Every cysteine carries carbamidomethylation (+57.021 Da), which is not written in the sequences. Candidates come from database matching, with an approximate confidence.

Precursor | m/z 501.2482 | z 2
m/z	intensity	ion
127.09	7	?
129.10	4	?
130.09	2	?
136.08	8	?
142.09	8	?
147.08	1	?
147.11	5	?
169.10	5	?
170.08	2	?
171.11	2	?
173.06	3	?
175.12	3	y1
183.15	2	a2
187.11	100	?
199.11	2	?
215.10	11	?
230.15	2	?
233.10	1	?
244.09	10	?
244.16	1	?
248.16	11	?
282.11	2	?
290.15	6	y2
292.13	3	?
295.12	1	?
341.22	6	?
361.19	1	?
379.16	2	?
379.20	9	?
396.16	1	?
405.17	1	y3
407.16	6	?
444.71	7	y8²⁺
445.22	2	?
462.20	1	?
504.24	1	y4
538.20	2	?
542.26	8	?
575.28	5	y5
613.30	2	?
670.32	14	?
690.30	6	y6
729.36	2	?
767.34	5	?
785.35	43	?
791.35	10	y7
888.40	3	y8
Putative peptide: LPTDAVDDR
Match confidence: fairly high, 90%
Mods: none | Chemical formula: C41H68N12O17 | Intensity explained: 13% | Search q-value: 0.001 | Residues the ladder does not order: none

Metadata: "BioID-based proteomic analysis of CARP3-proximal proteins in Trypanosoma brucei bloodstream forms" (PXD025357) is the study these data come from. Source species: Trypanosoma brucei. The sample: material: cells; time: bloodstream form. Digestion was done with trypsin. Note that the instrument was Q Exactive. Multiply charged fragments may be listed at their singly charged m/z, since the data were charge-deconvoluted.